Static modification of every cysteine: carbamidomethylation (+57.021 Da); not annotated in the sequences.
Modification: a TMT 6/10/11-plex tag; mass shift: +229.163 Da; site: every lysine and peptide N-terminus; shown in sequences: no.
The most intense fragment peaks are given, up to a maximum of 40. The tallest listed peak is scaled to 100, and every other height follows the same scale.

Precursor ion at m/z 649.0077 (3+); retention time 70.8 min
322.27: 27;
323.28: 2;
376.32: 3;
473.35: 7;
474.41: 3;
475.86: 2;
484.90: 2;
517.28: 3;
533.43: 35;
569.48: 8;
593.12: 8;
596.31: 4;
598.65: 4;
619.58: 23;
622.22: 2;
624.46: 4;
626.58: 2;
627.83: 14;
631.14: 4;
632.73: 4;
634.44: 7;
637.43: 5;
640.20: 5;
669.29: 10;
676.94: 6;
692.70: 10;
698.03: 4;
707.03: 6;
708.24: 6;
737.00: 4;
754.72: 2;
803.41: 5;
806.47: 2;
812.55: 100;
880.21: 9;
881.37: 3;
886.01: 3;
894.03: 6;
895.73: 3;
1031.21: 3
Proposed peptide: TFDKN[Deamidated]GDGTIDFR (98%)
Modified residues: deamidation on N5
Calculated mass: 1943.9995 Da
Share of listed intensity explained: 59%
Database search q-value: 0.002
Residues whose order the peaks leave open: T1-D3, K4-N5, G6-D7, G8-D11
Peak labels:
322.27: 27 = y2;
323.28: 2 = n/a;
376.32: 3 = n/a;
473.35: 7 = n/a;
474.41: 3 = n/a;
475.86: 2 = n/a;
484.90: 2 = n/a;
517.28: 3 = n/a;
533.43: 35 = b5++;
569.48: 8 = n/a;
593.12: 8 = b3;
596.31: 4 = n/a;
598.65: 4 = n/a;
619.58: 23 = b7++;
622.22: 2 = n/a;
624.46: 4 = n/a;
626.58: 2 = n/a;
627.83: 14 = n/a;
631.14: 4 = n/a;
632.73: 4 = n/a;
634.44: 7 = n/a;
637.43: 5 = n/a;
640.20: 5 = n/a;
669.29: 10 = n/a;
676.94: 6 = y10++;
692.70: 10 = n/a;
698.03: 4 = n/a;
707.03: 6 = n/a;
708.24: 6 = n/a;
737.00: 4 = n/a;
754.72: 2 = n/a;
803.41: 5 = n/a;
806.47: 2 = n/a;
812.55: 100 = b11++;
880.21: 9 = y8;
881.37: 3 = y8 13C;
886.01: 3 = b12++;
894.03: 6 = n/a;
895.73: 3 = n/a;
1031.21: 3 = n/a

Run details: Material from Homo sapiens was analysed. Peptides were produced with trypsin as the protease. These are CID spectra acquired on Orbitrap Fusion. Fragment masses are of low resolution, good to about 0.5 m/z.